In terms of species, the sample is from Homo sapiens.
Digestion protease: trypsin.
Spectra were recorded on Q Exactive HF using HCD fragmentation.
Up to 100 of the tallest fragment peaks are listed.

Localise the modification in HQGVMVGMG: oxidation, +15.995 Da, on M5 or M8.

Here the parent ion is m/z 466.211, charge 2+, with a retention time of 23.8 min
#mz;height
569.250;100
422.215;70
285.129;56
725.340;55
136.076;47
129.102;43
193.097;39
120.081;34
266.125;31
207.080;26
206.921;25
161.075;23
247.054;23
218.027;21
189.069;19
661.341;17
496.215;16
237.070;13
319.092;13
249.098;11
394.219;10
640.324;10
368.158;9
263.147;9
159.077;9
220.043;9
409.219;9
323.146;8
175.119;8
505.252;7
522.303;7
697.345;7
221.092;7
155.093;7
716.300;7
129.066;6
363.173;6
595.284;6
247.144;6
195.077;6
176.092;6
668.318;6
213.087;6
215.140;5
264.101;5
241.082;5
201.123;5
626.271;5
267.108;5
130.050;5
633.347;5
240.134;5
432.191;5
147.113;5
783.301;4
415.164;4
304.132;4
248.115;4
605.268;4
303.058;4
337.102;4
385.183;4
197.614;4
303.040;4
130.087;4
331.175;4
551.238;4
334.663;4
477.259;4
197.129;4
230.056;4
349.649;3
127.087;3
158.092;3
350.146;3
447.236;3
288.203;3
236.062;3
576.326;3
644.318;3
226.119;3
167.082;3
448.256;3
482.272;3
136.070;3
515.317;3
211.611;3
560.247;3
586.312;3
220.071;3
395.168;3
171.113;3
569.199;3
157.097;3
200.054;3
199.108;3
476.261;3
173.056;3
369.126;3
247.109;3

Site: M5. Peptide: HQGVM(+15.99)VGMG. Fits M5, not M8: b5++ at 285.129, b5 at 569.250 and b7 at 725.340.

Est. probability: 0.99
Peak labels: 189.07 [y2-H2O], 207.08 [y2], 211.61 [b4++], 248.12 [b2-H2O], 249.10 [b2-NH3], 264.10 [y3], 266.13 [b2], 285.13 [b5++], 304.13 [internal GVM(+15.99)], 323.15 [b3], 334.66 [b6++], 363.17 [y4], 394.22 [a4], 422.22 [b4], 432.19 [internal QGVM(+15.99)], 505.25 [b5-CH4SO], 551.24 [b5-H2O], 569.25 [b5], 640.32 [a6], 661.34 [b7-CH4SO], 668.32 [b6], 697.35 [a7], 725.34 [b7]